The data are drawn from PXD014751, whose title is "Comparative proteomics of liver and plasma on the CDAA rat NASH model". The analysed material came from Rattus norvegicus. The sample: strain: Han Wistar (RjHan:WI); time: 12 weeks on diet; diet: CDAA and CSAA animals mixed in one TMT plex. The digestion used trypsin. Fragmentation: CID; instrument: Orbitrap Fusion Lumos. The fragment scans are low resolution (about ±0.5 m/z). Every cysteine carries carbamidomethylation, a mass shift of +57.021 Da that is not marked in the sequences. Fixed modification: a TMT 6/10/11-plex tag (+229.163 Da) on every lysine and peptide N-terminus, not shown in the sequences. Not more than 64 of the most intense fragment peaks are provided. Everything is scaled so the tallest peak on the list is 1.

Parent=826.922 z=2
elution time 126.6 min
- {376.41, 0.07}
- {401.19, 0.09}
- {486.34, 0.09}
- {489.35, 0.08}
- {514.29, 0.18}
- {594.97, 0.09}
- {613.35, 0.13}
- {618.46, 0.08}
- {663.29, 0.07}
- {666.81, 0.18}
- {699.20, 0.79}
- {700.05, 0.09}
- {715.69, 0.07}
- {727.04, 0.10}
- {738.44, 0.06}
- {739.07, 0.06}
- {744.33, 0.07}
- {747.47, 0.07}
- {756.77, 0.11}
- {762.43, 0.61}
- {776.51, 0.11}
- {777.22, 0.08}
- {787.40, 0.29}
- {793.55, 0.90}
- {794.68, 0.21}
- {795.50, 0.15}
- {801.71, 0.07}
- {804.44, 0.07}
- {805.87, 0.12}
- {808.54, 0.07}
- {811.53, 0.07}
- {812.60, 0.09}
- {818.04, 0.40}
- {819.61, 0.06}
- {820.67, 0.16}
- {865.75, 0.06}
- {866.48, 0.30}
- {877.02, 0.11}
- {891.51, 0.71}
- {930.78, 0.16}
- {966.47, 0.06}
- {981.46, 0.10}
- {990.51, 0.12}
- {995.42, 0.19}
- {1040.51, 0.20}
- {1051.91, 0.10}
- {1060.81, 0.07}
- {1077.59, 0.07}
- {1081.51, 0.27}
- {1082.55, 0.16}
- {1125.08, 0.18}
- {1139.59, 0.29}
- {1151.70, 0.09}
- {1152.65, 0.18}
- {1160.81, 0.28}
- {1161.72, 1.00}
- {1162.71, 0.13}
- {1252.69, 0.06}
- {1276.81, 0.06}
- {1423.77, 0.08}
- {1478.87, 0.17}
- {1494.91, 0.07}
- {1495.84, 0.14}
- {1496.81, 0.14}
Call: GNIVYDVSGAASDR (high)
Chemical formula: C67[13C]4H114N19[15N]O25
Calculated mass: 1651.8369 Da
Source protein: Coatomer subunit beta (Copb1, P23514)
Cleavage: one end was not made by the enzyme
Order taken from the database: G1-N2, G9-A11, S12-D13
Peak labels:
b2 401.19
a3 486.34
b3 514.29
b4 613.35
y7 663.29
y8-H2O 744.33
y8 762.43
b5 776.51
precursor-H2O^2+ 818.04
b6 891.51
b7 990.51
y10 1040.51
b8 1077.59
y11 1139.59
y12 1252.69
b11 1276.81
b13 1478.87